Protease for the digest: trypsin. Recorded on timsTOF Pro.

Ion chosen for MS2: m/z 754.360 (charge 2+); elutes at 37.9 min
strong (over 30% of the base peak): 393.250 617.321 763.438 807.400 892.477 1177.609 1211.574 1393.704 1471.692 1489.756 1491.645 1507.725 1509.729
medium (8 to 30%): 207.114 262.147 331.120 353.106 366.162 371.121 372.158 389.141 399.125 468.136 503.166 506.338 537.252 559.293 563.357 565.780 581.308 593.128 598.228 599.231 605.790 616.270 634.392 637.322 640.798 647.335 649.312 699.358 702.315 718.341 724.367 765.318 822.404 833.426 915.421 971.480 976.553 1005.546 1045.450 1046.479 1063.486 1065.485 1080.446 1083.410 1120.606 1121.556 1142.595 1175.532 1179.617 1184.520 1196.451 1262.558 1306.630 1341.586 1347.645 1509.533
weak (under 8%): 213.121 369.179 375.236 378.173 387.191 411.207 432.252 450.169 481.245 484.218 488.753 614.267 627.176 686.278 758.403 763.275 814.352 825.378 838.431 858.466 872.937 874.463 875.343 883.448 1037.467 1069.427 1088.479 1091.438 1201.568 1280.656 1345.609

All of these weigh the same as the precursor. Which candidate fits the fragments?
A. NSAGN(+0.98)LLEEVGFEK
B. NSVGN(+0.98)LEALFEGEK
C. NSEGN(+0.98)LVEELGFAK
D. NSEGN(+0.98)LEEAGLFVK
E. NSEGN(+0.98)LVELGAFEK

D, that is, NSEGN(+0.98)LEEAGLFVK. Per candidate, the matched b and y ions number 2 for A, 2 for B, 8 for C, 14 for D and 8 for E.

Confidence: highly likely
Ion assignments: 393.250 y3, 506.338 y4, 563.357 y5, 634.392 y6, 763.438 y7, 892.477 y8, 1005.546 y9, 1120.606 y10, 1177.609 y11, 1306.630 y12, 1393.704 y13, 331.120 b3, 503.166 b5, 1262.558 b12, 375.236 y3-H2O, 874.463 y8-H2O, 371.121 b4-NH3, 599.231 b6-NH3, 1507.725 precursor